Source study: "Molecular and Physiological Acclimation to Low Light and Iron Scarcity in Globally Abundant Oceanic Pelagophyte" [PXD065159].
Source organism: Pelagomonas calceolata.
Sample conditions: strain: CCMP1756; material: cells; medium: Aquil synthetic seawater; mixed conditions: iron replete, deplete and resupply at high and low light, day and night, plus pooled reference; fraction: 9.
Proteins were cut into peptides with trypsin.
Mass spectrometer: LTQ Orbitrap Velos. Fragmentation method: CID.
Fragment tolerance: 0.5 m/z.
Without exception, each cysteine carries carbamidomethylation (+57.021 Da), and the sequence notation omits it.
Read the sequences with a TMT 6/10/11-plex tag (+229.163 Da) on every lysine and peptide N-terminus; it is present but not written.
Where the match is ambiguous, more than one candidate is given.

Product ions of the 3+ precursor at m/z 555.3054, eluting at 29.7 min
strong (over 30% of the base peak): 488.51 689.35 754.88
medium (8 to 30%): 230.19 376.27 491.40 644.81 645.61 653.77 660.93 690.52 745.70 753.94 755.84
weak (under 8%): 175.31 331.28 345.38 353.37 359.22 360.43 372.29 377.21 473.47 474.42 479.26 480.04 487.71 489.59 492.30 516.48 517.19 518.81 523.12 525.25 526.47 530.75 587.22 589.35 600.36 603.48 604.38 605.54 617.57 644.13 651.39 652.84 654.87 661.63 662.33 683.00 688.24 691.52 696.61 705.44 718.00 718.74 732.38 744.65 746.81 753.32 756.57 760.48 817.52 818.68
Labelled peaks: y(1) +K = 376.27, y(2) +D = 491.40, y(3) +L = 604.38, y(5) +GR = 817.52, y(7)(2+) +AS = 488.51, y(9)(2+) +SD = 589.35, y(10)(2+) +Q = 653.77, b(4) = 689.35, b(8)(2+) = 530.75, b(10)(2+) +LD = 644.81, a(1) = 331.28, y(1) M+1 = 377.21, y(2) M+1 = 492.30, y(3) M+1 = 605.54, b(4) M+1 = 690.52
Peptide: EQSDASGRLDK (confident)
Chemical formula: C63[13C]8H120N18[15N]2O25
Monoisotopic mass: 1662.8943 Da
Backbone bonds with an ion: 7 of 10
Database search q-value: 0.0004
Protein: Uncharacterized protein (PECAL_5P02710, A0A8J2SX75)
Position in protein: 121-131
Organism: Pelagomonas calceolata
Observed mass: 1662.894 Da
Residues whose order the peaks leave open: S3-D4, A5-S6, G7-R8